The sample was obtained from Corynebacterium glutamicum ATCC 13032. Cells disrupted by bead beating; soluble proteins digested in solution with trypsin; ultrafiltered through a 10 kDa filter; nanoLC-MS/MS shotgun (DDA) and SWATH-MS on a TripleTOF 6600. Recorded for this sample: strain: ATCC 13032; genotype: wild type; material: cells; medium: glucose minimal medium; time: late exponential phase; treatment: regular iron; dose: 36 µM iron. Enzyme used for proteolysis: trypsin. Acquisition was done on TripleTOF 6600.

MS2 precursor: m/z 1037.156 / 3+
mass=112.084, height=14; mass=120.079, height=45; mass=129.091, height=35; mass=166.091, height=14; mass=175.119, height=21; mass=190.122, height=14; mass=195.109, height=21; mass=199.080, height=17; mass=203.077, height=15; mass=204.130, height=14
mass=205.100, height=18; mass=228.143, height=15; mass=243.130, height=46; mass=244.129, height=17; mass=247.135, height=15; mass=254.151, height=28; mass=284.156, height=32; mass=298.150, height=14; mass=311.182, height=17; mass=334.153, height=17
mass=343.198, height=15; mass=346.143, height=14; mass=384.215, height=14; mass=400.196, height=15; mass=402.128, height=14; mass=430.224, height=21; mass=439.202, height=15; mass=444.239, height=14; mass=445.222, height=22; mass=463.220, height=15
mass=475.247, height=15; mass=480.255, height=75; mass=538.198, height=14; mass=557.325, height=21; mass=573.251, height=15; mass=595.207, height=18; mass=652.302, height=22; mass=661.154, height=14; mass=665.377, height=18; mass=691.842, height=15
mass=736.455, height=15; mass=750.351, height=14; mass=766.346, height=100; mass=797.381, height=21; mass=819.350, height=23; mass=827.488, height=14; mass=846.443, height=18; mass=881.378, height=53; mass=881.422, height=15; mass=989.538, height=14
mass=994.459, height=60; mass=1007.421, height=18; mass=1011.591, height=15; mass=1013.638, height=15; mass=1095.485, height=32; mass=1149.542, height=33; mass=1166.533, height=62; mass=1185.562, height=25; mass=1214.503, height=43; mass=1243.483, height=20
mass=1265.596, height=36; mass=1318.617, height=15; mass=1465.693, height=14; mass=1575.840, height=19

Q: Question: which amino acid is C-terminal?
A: Residue: arginine (R).

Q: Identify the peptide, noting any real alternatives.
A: SDVKYFEDTEFGLIEAVATIDNGDFGTR (99%)

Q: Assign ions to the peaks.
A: 120.079: imm F, 175.119: y1, 298.150: y5^2+, 343.198: int. DVK, 402.128: int. DNGD, 430.224: b4, 480.255: y4, 652.302: y6, 766.346: y7, 846.443: y16^2+, 881.378: y8, 994.459: y9, 1095.485: y10, 1166.533: y11, 1185.562: y22^2+, 1214.503: b10, 1265.596: y12, 1318.617: y13-18, 1465.693: y14

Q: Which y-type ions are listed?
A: y1, y4, y5, y6, y7, y8, y9, y10, y11, y12, y14, y16 and y22.

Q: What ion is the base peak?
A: Assignment for m/z 766.346: y7, i.e. the last 7 residues (NGDFGTR), charge 1+.

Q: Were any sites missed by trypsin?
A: 1 in total, after K4.